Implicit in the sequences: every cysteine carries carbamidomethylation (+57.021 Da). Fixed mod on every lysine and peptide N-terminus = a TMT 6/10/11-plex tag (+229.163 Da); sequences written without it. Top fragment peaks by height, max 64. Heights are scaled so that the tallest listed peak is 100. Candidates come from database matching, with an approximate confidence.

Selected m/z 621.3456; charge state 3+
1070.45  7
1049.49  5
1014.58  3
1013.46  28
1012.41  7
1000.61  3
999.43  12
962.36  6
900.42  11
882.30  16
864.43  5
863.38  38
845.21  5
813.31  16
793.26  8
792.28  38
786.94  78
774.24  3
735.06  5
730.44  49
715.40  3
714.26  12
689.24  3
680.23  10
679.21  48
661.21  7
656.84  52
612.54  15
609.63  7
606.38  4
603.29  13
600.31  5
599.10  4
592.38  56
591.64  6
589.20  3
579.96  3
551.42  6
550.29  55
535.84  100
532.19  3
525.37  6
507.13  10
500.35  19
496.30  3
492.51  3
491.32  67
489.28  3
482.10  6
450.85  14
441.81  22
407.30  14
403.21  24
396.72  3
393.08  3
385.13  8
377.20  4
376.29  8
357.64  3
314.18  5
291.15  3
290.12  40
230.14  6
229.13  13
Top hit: QLENVSVALEFLDR [0.99]
Modifications: only the fixed ones
Explained intensity: 81%
Backbone bonds with an ion: 10 of 13
Termini: one end was not made by the enzyme
Peak labels:
  535.84 b8²⁺
  786.94 b12²⁺
  491.32 b7-H2O²⁺
  592.38 b9²⁺
  550.29 y4
  656.84 b10²⁺
  730.44 b11²⁺
  679.21 y5
  290.12 y2
  863.38 y7
  792.28 y6
  403.21 y3
  500.35 b7²⁺
  813.31 b5
  882.30 b6-H2O
  407.30 b5²⁺
  450.85 b6²⁺
  999.43 b7
  714.26 b4
  900.42 b6
  680.23 y5 13C
  793.26 y6 13C
  385.13 y3-H2O
  1070.45 b8
  661.21 y5-H2O
  525.37 y9²⁺
  551.42 y4 13C
  962.36 y8
  600.31 b3
  864.43 y7 13C
  1049.49 y9
  715.40 b4 13C
  532.19 y4-H2O
  1000.61 b7 13C
  774.24 y6-H2O
  396.72 y6²⁺

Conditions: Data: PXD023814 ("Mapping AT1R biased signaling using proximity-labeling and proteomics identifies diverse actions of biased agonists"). The sample was obtained from Homo sapiens. The sample: material: cells (streptavidin-enriched proximity-labeled proteins); genotype: doxycycline-inducible AT1R-APEX overexpression; extract: biotin-streptavidin enrichment; method: TMT multiplexed labeling, Orbitrap. Digestion was done with trypsin. The spectra were recorded with CID fragmentation. The fragment scans are low resolution (about ±0.5 m/z).